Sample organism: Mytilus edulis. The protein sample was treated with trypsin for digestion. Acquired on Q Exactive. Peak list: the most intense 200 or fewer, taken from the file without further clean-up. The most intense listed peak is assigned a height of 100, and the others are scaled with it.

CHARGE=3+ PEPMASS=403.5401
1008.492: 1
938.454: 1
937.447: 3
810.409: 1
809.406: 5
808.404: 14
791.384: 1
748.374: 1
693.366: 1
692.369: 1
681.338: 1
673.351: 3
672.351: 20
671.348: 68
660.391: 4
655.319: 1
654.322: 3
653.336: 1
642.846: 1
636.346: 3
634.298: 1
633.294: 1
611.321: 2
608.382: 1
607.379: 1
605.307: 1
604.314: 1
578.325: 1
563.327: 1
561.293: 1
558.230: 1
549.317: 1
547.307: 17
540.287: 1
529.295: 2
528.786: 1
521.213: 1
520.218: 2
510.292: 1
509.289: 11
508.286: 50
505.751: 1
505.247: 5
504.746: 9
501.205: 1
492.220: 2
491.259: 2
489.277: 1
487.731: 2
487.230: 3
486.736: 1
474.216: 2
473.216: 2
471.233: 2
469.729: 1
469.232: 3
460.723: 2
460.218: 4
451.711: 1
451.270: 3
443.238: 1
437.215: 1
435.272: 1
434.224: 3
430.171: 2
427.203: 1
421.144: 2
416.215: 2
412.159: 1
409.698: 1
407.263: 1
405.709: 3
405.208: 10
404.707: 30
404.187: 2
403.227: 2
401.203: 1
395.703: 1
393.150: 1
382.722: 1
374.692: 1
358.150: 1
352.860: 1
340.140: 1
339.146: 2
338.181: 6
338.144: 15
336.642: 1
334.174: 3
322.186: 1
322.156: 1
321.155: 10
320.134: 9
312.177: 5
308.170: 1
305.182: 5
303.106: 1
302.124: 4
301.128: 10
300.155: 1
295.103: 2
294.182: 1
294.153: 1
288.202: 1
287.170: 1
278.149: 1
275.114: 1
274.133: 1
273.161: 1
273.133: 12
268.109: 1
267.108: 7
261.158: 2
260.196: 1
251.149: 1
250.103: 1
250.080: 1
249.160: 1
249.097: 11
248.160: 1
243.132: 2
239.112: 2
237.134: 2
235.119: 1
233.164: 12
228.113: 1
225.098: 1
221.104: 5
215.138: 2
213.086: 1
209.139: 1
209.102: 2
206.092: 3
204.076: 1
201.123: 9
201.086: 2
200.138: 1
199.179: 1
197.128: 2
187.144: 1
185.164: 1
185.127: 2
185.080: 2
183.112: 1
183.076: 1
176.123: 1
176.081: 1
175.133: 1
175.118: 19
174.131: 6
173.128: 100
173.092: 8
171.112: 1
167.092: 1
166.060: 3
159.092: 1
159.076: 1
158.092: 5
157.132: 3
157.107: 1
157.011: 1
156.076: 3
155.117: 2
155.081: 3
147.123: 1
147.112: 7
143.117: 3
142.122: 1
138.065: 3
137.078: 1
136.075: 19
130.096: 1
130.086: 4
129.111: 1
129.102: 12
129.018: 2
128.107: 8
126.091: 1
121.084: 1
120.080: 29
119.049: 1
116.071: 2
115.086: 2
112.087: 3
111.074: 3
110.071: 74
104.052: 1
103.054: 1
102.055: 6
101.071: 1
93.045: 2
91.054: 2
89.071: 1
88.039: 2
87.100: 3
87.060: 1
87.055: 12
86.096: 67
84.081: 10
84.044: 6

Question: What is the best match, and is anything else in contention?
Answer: {"SLAEHYGIYR": "99%"}

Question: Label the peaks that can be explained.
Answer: {"84.044": "Imm-E-H2O", "86.096": "Imm-L/I", "87.100": "Imm-L/I isotope", "102.055": "Imm-E", "110.071": "Imm-H", "111.074": "Imm-H isotope", "112.087": "Imm-R-NH3", "136.075": "Imm-Y", "137.078": "Imm-Y isotope", "143.117": "int GI-CO", "157.107": "y1-H2O", "157.132": "int LA-CO", "158.092": "y1-NH3", "171.112": "int GI", "173.092": "int AE-CO", "173.128": "a2", "174.131": "a2 isotope", "175.118": "y1", "175.133": "a2 2nd isotope", "176.123": "y1 isotope", "183.076": "int AE-H2O", "183.112": "b2-H2O", "185.127": "int LA", "201.086": "int AE", "201.123": "b2", "239.112": "int EH-CO", "249.097": "int EH-H2O", "250.103": "int EH-H2O isotope", "267.108": "int EH", "268.109": "int EH isotope", "273.133": "int HY-CO", "301.128": "int HY", "320.134": "int AEH-H2O", "321.155": "y2-NH3", "322.156": "y2-NH3 isotope", "334.174": "int YGI", "338.144": "int AEH", "338.181": "y2", "339.146": "int AEH isotope", "358.150": "int HYG", "401.203": "b4", "412.159": "int EHY-H2O", "430.171": "int EHY", "460.218": "y7-H2O++", "460.723": "y7-H2O++ isotope", "469.232": "y7++", "471.233": "int HYGI", "491.259": "y4-NH3", "501.205": "int AEHY", "504.746": "y8++", "505.247": "y8++ isotope", "505.751": "y8++ 2nd isotope", "508.286": "y4", "509.289": "y4 isotope", "510.292": "y4 2nd isotope", "561.293": "y9++", "654.322": "y5-NH3", "655.319": "y5-NH3 isotope", "671.348": "y5", "672.351": "y5 isotope", "673.351": "y5 2nd isotope", "791.384": "y6-NH3", "808.404": "y6", "809.406": "y6 isotope", "810.409": "y6 2nd isotope", "937.447": "y7", "938.454": "y7 isotope", "1008.492": "y8"}

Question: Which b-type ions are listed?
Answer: b2 and b4.

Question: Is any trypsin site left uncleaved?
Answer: No missed cleavages.

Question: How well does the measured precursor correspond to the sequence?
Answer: Error in ppm: -0.1 (calculated m/z 403.5401).

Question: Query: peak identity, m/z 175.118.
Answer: Peak at m/z 175.118, assigned y1: the last residue (R), charge 1+.